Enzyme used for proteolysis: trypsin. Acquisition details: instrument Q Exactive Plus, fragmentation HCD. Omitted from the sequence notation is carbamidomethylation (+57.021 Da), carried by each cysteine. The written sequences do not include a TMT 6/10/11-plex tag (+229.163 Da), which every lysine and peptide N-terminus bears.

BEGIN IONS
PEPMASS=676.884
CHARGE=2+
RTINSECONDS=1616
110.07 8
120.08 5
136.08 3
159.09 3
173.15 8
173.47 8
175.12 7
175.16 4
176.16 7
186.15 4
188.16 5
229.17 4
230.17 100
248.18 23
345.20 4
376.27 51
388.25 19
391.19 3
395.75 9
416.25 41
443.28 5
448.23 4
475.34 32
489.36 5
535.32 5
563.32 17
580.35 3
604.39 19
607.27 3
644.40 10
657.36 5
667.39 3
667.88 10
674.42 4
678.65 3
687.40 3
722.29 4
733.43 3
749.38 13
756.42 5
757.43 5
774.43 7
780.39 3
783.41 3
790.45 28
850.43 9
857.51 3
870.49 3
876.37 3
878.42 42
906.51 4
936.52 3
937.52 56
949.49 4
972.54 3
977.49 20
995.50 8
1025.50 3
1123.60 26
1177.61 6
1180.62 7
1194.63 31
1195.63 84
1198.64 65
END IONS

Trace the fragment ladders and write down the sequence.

The precursor sits at m/z 676.884 with charge 2+, so the neutral mass is 1351.753 Da.

y-ion ladder, read starting at the C-terminus, from H2O plus a proton (19.018):
y1 376.27: +357.25 = K(+229.16)
y2 475.34: +99.07 = V
y3 604.39: +129.05 = E
y(n) 790.45: +186.06 = possibly W, or A + D, or E + G
y(n) 937.52: +147.07 = F
Step from the last y ion to MH+: 415.24 = W with the terminal +229.16

b ions, from the N-terminus, starting at a proton (1.007):
b1 416.25: +415.24 = W with the terminal +229.16
b2 563.32: +147.07 = F
b(n) 749.38: +186.06 = possibly W, or A + D, or E + G
b(n) 878.42: +129.04 = E
b(n) 977.49: +99.07 = V
From: last b ion; to: whole peptide (MH+ - H2O); difference: 357.26 = K(+229.16)

Reading, N- to C-terminus: WF[186.06 Da]EVK (unresolved stretches are given as masses).

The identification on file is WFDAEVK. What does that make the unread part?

186.06 Da is DA, whose residues add up to 186.064.
Peptide mass: 1351.754 Da (calculated).

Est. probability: 95%
Ion assignments:
- 120.08: imm F
- 159.09: imm W
- 230.17: intact tag
- 376.27: y1
- 388.25: a1
- 416.25: b1
- 475.34: y2
- 535.32: a2
- 563.32: b2
- 604.39: y3
- 667.88: parent-H2O++
- 749.38: b4
- 790.45: y5
- 850.43: a5
- 878.42: b5
- 937.52: y6
- 977.49: b6